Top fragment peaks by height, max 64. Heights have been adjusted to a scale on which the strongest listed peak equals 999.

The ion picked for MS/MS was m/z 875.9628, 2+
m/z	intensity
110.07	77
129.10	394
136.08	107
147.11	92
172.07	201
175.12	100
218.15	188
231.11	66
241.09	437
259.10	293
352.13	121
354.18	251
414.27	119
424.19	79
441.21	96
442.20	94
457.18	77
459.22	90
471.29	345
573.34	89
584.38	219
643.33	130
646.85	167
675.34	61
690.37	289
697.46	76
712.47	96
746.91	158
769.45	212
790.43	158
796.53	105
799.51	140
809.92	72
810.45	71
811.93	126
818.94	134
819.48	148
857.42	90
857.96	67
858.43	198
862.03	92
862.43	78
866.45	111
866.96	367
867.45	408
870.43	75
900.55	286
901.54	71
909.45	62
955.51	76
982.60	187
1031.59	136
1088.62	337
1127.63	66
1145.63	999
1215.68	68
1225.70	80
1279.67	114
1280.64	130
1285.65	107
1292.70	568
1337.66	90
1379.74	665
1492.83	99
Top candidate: NGSLSFGGMTSKLGPVAK
Confidence in the match: firm, 99%
Elemental formula: C76H127N21O24S
Intensity explained: 72%
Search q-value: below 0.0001
Neutral mass: 1749.911 Da
Assigned peaks:
129.10  y1-H2O
147.11  y1
172.07  b2
218.15  y2
231.11  a3
241.09  b3-H2O
259.10  b3
354.18  b4-H2O
414.27  y4
441.21  b5-H2O
442.20  b5-NH3
459.22  b5
471.29  y5
584.38  y6
646.85  y13++
690.37  y14++
712.47  y7
746.91  y15++
790.43  y16++
799.51  y8
818.94  y17++
866.96  parent-H2O++
867.45  parent-NH3++
900.55  y9
1031.59  y10
1088.62  y11
1127.63  y12-H2O
1145.63  y12
1280.64  b13
1292.70  y13
1337.66  b14
1379.74  y14
1492.83  y15

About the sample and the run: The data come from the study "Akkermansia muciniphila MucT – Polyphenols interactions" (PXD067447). Taxonomy: Akkermansia muciniphila ATCC BAA-835. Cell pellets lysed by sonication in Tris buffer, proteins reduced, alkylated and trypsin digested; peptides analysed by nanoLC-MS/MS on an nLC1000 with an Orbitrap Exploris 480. The sample: strain: MucT (ATCC BAA-835); material: cells; medium: basal medium; treatment: vehicle control; time: 21 h. The proteins were cleaved with trypsin. Fragmentation: HCD; instrument: Orbitrap Exploris 480.